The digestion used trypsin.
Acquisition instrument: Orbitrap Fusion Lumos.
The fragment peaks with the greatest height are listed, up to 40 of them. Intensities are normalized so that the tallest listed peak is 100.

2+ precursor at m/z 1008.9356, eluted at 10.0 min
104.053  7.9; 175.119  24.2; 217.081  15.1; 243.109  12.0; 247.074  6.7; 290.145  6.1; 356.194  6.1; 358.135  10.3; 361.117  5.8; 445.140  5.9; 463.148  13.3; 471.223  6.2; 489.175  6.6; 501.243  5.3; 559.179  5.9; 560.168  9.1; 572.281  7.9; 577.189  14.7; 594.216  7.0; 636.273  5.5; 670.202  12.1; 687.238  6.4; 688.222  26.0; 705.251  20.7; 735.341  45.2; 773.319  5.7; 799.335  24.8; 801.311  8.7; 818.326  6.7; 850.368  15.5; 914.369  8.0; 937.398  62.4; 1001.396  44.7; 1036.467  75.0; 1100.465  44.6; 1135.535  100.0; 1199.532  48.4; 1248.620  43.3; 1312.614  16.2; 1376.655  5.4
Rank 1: TDMDNQIVVSDYAQM(ox)DR
Confidence in the match: almost certain, 99%
PTMs: oxidation on M15; Chemical formula: C81H129N23O33S2; Theoretical neutral mass: 2015.8565 Da; Bonds covered: 12 of 16
Ions assigned: 175.119 (y1), 290.145 (y2), 636.273 (y5), 799.335 (y6), 914.369 (y7), 1001.396 (y8), 1100.465 (y9), 1199.532 (y10), 1312.614 (y11), 217.081 (b2), 463.148 (b4), 577.189 (b5), 705.251 (b6), 818.326 (b7), 501.243 (y4-CH4SO), 572.281 (y5-CH4SO), 735.341 (y6-CH4SO), 850.368 (y7-CH4SO), 937.398 (y8-CH4SO), 1036.467 (y9-CH4SO), 1135.535 (y10-CH4SO), 1248.620 (y11-CH4SO), 445.140 (b4-H2O), 559.179 (b5-H2O), 560.168 (b5-NH3), 687.238 (b6-H2O), 688.222 (b6-NH3), 801.311 (b7-NH3), 243.109 (int. NQ), 247.074 (int. DM), 356.194 (int. NQI), 358.135 (int. DNQ), 361.117 (int. MDN), 489.175 (int. MDNQ), 104.053 (imm. M)